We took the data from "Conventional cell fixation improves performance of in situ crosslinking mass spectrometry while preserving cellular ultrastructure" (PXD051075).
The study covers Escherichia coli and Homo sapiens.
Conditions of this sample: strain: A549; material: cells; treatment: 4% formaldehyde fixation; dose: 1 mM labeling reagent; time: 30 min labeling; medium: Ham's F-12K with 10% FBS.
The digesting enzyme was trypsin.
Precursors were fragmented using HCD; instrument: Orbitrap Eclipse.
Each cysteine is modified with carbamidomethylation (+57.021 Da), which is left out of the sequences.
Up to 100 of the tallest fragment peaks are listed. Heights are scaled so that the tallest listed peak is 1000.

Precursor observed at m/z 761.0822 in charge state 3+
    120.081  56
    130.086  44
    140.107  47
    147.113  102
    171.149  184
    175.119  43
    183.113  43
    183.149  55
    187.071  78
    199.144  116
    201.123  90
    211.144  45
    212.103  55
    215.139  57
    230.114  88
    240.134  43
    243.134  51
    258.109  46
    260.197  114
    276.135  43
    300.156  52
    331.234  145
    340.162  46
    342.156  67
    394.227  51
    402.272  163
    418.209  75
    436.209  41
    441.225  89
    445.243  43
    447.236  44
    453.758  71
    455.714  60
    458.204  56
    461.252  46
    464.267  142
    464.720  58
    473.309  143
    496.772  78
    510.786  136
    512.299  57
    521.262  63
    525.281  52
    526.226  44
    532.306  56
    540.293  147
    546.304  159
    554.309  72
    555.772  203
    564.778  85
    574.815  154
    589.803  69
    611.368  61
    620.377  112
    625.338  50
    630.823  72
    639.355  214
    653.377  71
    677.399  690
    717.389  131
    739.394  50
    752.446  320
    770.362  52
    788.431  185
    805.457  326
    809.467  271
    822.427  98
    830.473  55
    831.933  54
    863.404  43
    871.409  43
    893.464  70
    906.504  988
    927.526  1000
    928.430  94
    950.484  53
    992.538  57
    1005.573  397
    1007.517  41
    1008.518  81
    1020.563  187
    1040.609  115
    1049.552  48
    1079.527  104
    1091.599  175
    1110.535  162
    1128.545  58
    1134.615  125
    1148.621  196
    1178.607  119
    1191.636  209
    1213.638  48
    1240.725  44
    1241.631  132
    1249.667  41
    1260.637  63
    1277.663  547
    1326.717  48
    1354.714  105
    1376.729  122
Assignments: y1 (175.119); b7++ (436.209); b8-H2O++ (455.714); y8++ (464.267); b8++ (464.720); y9-NH3++ (512.299); b9++ (521.262); b10-H2O++ (555.772); b10++ (564.778); y6 (717.389); b6 (770.362); y7 (830.473); b7 (871.409); y8 (927.526); b8 (928.430); y9 (1040.609); b10-H2O (1110.535); b10 (1128.545); a11 (1213.638); y11 (1240.725); b11 (1241.631); a12 (1326.717); b12 (1354.714)
Top hit: CRPDQLTGLSLLPLSEK[Propionyl]AAR (fairly confident)
Elemental formula: C98H169N29O31S; Calculated monoisotopic mass: 2280.2260 Da; Explained intensity: 23%; Backbone bonds with an ion: 10 of 19; From protein: Plectin (PLEC, Q15149); Residues: 3336-3355; Species: Homo sapiens; Measured neutral mass: 2280.225 Da; Order not shown by the fragments: C1-L6, S15-A19